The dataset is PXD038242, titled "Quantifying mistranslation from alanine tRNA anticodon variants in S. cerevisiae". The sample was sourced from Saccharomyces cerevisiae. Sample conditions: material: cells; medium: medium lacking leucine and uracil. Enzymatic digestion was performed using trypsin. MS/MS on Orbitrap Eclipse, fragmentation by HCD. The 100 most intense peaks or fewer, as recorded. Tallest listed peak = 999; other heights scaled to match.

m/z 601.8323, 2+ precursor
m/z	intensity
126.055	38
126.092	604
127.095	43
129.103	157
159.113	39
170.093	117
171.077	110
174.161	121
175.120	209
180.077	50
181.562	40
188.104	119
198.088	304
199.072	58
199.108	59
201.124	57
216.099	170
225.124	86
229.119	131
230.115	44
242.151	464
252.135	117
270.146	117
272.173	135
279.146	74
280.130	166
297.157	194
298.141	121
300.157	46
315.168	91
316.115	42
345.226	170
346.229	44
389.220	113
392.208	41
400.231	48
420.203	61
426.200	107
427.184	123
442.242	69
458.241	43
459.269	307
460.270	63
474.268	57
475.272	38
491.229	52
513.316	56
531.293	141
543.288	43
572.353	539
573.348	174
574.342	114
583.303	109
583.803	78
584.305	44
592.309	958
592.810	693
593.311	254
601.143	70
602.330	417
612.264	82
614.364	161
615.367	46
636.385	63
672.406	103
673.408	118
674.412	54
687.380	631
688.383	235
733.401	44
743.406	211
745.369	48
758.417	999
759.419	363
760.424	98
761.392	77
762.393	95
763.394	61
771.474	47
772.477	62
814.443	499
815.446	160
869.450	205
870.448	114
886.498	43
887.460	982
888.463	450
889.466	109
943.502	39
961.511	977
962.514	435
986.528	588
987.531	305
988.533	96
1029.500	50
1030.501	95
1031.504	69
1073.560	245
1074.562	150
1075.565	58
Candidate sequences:
* AK[Acetyl]FAETLQPR, 99%
PTMs: acetylation on K2; Formula: C54H87N15O16; Share of listed intensity explained: 24%; Cleavages seen: 8 of 9; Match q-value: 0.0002; Protein: Peroxisomal membrane protein PEX30 (PEX30, Q06169); Protein positions: 13-22; Organism: Saccharomyces cerevisiae; Neutral mass: 1201.650 Da; Order not fixed by the main ion series: A1-K2
Fragment ions:
126.092	imm. K(ac)-NH3
127.095	imm. K(ac)-NH3 M+1
175.120	y1
225.124	b2-NH3
242.151	b2
272.173	y2
389.220	b3
400.231	y3
442.242	b4-H2O
513.316	y4
614.364	y5
615.367	y5 M+1
743.406	y6
814.443	y7
815.446	y7 M+1
943.502	y8-H2O
961.511	y8
962.514	y8 M+1